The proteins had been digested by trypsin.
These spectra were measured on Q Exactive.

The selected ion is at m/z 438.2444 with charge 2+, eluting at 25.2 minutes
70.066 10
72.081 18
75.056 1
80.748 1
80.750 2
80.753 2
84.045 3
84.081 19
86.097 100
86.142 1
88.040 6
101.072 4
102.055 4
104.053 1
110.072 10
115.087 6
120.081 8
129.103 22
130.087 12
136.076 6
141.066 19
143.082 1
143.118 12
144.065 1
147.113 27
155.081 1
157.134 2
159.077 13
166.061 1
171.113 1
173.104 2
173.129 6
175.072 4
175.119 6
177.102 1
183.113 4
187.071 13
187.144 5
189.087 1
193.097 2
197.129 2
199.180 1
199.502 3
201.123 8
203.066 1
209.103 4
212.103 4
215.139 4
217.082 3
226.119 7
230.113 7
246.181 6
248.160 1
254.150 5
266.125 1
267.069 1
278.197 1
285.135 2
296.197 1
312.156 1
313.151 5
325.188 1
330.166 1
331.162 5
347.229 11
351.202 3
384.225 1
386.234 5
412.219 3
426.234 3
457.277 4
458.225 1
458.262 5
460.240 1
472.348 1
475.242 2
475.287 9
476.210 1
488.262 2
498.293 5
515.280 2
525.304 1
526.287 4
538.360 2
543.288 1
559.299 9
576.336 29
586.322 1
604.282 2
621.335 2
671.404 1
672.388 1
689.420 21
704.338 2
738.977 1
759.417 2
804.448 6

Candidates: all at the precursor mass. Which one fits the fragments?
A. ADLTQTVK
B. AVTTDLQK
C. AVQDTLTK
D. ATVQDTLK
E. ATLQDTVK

ADLTQTVK (A). In terms of matched b and y ions, the counts are 8 for A, 3 for B, 4 for C, 2 for D and 4 for E.

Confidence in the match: 99%
Peaks accounted for:
72.08,immonium V
84.05,immonium Q-NH3
84.08,immonium K-NH3
86.10,immonium L/I
88.04,immonium D
101.07,immonium Q
129.10,y1-H2O
130.09,y1-NH3
147.11,y1
159.08,a2
173.13,TV-CO internal
183.11,TV-H2O internal
187.07,b2
187.14,LT-CO internal
197.13,LT-H2O internal
201.12,TV internal
212.10,TQ-H2O internal
215.14,LT internal
230.11,TQ internal
246.18,y2
312.16,DLT-H2O internal
313.15,TQT-H2O internal
330.17,DLT internal
331.16,TQT internal
347.23,y3
457.28,y4-H2O
458.23,DLTQ internal
458.26,y4-NH3
475.29,y4
576.34,y5
671.40,y6-H2O
672.39,y6-NH3
689.42,y6
804.45,y7